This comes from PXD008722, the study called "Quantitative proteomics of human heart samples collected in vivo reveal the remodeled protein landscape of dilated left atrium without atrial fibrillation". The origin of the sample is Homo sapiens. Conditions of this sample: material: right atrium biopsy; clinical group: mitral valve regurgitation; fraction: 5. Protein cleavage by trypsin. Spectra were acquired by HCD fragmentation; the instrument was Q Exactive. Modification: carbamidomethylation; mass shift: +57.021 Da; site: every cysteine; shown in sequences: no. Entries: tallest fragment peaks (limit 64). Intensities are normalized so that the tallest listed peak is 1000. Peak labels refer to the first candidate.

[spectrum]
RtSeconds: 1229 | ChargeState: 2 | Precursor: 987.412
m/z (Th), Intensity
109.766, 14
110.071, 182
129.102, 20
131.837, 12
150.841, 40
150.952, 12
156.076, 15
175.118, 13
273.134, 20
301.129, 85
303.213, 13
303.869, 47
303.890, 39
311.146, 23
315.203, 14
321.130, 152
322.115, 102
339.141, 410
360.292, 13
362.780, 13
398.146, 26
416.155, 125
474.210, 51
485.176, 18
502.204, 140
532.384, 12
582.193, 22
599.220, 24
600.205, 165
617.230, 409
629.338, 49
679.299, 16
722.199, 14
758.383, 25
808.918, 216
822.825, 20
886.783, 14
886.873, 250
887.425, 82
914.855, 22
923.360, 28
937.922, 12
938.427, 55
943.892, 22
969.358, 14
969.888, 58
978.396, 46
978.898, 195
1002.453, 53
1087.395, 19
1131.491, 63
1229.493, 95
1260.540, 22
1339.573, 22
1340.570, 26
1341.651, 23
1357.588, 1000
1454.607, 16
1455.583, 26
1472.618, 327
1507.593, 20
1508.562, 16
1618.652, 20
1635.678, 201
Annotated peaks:
y10: 1357.588
b3: 339.141
b5: 617.230
y11: 1472.618
y13(2+): 886.873
y12: 1635.678
precursor-NH3(2+): 978.898
immonium H: 110.071
b5-NH3: 600.205
b3-H2O: 321.130
b4: 502.204
HYD internal: 416.155
b3-NH3: 322.115
HY internal: 301.129
y6: 887.425
y8: 1131.491
y7: 1002.453
a4: 474.210
y4: 629.338
precursor-H2O(2+): 978.396
y10-NH3: 1340.570
y11-NH3: 1455.583
y5: 758.383
b5-H2O: 599.220
a3: 311.146
y10-H2O: 1339.573
y14(2+): 943.892
y9: 1260.540
HY-CO internal: 273.134
y1-H2O: 129.102
y12-NH3: 1618.652
b9: 1087.395
b4-NH3: 485.176
y11-H2O: 1454.607
y10(2+): 679.299
y2: 303.213
Candidate: SNHYDPEEDEEYYRK, probability 0.99
Modified residues: none | Chemical formula: C85H116N22O33 | Share of listed intensity explained: 83% | Bonds covered: 12 of 14 | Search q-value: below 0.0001 | Source protein: Tight junction protein 1 (TJP1, Q07157) | Residues: 1343-1357 | Order not fixed by the main ion series: R14-K15